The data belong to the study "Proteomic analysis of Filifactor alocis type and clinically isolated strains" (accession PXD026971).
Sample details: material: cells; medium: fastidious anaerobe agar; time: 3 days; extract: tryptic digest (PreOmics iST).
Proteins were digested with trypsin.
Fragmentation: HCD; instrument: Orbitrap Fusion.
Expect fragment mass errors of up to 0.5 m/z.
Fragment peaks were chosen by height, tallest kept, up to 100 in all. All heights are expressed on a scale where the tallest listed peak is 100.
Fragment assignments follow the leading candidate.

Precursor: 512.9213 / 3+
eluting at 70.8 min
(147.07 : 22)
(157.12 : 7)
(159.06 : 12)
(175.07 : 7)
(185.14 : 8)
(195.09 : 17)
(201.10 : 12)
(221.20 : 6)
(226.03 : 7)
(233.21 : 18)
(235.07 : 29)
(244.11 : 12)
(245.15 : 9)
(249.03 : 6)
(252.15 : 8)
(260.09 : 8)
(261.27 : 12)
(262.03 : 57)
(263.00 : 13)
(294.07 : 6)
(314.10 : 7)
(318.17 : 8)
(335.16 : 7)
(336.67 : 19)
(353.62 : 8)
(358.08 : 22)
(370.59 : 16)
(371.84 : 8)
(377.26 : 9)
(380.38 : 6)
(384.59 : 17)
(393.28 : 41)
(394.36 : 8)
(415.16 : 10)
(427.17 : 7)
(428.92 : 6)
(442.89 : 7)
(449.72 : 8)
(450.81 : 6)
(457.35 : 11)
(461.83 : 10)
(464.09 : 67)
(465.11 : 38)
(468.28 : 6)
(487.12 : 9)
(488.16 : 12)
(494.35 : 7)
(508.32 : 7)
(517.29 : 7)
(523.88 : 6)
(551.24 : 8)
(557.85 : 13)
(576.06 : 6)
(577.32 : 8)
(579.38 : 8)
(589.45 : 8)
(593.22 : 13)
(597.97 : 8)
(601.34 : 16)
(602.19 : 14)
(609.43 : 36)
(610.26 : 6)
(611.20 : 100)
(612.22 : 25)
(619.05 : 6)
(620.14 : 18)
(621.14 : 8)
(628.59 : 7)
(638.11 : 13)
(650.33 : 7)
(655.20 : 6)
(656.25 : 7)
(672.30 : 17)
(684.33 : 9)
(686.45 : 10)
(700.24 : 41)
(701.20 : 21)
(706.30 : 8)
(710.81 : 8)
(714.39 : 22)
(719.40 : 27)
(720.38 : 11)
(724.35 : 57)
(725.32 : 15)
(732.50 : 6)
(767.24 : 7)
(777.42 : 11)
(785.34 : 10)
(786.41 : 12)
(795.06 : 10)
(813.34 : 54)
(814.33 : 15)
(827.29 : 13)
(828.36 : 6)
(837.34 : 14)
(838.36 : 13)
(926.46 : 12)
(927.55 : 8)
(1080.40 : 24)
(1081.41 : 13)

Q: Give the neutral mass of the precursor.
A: Neutral mass: 1535.742 Da; formula: (m/z − 1.00728) × 3.

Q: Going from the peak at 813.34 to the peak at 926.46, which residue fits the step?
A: The interval measures 113.12 and matches leucine or isoleucine (L/I), residue mass 113.08.

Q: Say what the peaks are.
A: 147.07 [y1 +K], 262.03 [y2 +D], 464.09 [y4 +SD], 611.20 [y5 +F], 724.35 [y6 +L], 837.34 [y7 +I], 1080.40 [y9 +GW], 609.43 [y10^2+ +H], 719.40 [y12^2+ +YG], 700.24 [b6], 813.34 [b7 +I], 926.46 [b8 +L], 244.11 [y2-H2O], 593.22 [y5-H2O], 706.30 [y6-H2O], 235.07 [a2], 638.11 [b11^2+ or y11^2+], 159.06 [immonium W], 612.22 [y5 13C], 701.20 [b6 13C], 725.32 [y6 13C], 814.33 [b7 13C], 927.55 [b8 13C], 1081.41 [y9 13C]

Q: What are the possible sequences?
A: VYGHGWILFSDDK
Reliability: near certain

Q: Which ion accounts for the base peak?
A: m/z 611.20 = y5; the last 5 residues (FSDDK), charge 1+.